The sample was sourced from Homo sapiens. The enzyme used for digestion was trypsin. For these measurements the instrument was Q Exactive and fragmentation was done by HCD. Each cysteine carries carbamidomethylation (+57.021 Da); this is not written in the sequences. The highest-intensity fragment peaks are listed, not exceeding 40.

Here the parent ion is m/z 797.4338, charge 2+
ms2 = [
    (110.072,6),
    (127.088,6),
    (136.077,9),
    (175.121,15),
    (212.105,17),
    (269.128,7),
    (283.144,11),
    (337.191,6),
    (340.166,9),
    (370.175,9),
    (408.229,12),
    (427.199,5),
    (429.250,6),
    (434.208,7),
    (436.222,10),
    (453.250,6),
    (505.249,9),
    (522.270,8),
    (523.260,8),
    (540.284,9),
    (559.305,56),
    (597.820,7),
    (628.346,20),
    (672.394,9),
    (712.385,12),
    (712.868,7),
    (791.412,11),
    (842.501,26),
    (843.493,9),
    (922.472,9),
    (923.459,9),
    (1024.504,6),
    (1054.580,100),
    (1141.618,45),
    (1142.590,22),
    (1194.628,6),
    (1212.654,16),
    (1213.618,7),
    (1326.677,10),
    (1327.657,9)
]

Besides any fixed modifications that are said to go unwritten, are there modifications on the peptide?
No modification to report.

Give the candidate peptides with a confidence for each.
* LGPNASPDGLIPWTR [99%]

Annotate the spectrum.
175.12 is y1; 212.11 is int. PN; 269.13 is int. GPN; 283.14 is int. PNA; 340.17 is int. GPNA; 370.18 is int. PNAS; 436.22 is b5-NH3; 453.25 is b5; 522.27 is b6-H2O; 523.26 is b6-NH3; 540.28 is b6; 559.31 is y4; 597.82 is y11-H2O²⁺; 672.39 is y5; 712.39 is y13²⁺; 842.50 is y7; 922.47 is b10; 1054.58 is y9; 1141.62 is y10; 1194.63 is y11-H2O; 1212.65 is y11; 1326.68 is y12

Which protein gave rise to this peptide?
Signal transducer and activator of transcription 1-alpha/beta (STAT1, P42224), residues 527 to 541.